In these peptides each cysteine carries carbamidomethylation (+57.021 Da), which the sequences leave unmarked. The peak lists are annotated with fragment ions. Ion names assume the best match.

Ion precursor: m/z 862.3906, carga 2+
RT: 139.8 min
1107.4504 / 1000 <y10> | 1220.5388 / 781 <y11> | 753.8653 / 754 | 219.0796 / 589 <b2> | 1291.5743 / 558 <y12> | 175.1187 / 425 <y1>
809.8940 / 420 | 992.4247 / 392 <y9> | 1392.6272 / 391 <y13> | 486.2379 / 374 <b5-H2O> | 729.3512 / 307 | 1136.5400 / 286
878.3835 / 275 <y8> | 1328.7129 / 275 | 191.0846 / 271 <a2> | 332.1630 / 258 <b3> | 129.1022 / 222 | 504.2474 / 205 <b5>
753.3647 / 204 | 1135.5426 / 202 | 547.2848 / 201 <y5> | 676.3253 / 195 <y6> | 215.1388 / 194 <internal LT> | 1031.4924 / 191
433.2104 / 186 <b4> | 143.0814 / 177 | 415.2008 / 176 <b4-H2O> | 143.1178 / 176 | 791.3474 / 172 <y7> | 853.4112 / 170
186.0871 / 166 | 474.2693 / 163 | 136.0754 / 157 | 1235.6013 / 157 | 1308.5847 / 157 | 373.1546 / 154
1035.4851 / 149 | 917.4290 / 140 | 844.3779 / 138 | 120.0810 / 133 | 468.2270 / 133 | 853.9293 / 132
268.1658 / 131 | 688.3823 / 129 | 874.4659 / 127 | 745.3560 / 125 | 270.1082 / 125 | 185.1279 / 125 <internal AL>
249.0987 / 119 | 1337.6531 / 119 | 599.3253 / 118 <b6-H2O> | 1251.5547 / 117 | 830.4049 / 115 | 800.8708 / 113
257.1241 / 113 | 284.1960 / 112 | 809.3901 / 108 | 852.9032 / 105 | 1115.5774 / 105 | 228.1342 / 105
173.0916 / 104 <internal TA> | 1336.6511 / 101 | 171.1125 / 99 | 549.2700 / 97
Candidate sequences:
  SMLTALDNSDEGSVER | very high, 99%
PTMs: none; Molecular formula: C68H114N20O30S; Precursor error: -3.7 ppm; Explained intensity: 49%; Measured neutral mass: 1722.767 Da; Cleavage: one end was not made by the enzyme

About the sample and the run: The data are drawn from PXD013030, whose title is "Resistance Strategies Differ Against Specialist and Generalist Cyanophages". Experimental condition: organism: Synechococcus; treatment: cyanophage infection. Proteins were proteolysed with trypsin. The instrument was Q Exactive, and the fragmentation method was HCD.